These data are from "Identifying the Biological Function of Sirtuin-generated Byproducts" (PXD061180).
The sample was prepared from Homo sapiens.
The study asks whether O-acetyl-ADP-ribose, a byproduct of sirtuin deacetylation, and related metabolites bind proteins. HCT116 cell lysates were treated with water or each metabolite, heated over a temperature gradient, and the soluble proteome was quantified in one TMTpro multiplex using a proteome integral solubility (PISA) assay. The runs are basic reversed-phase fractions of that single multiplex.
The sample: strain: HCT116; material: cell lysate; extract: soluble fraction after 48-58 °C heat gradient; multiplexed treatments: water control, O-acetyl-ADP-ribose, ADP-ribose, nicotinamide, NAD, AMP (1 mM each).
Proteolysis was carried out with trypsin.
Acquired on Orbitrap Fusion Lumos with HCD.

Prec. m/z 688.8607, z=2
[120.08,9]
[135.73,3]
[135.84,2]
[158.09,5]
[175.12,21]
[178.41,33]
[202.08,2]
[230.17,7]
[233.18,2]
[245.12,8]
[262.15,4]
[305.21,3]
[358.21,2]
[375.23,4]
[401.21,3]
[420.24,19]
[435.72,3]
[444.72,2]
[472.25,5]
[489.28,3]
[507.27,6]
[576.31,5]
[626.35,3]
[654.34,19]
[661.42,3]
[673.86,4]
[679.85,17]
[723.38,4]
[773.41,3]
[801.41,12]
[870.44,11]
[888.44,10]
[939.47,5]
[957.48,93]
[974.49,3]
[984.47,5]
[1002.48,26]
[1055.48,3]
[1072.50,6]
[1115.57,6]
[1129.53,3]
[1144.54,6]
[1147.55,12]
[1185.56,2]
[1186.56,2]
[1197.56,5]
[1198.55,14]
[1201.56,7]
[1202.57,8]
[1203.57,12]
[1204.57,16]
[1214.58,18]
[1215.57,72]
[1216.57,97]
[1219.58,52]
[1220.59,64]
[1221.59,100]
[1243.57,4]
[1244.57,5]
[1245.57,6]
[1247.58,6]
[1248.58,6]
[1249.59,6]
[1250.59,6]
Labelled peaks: 175.12 -> y1; 262.15 -> y2; 375.23 -> y3; 489.28 -> y4; 576.31 -> y5; 723.38 -> y6; 870.44 -> y7; 957.48 -> y8; 420.24 -> b1; 507.27 -> b2; 654.34 -> b3; 801.41 -> b4; 888.44 -> b5; 1002.48 -> b6; 1115.57 -> b7; 158.09 -> y1-NH3; 245.12 -> y2-NH3; 358.21 -> y3-NH3; 472.25 -> y4-NH3; 939.47 -> y8-H2O; 984.47 -> b6-H2O; 1185.56 -> b8-NH3; 626.35 -> a3; 773.41 -> a4; 974.49 -> a6; 679.85 -> precursor-H2O++; 120.08 -> immonium F; 305.21 -> tag ion
Candidate: (tmtpro)-DSFFSNISR [confident, 99%]
Modifications: a TMTpro tag on the N-terminus; Molecular formula: C55[13C]7H94N14[15N]2O19; Calculated monoisotopic mass: 1375.7057 Da; Precursor mass error: +0.9 ppm; Matched intensity: 34%; Cleavages seen: 8 of 8; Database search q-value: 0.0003; Organism: Homo sapiens; Neutral mass: 1375.707 Da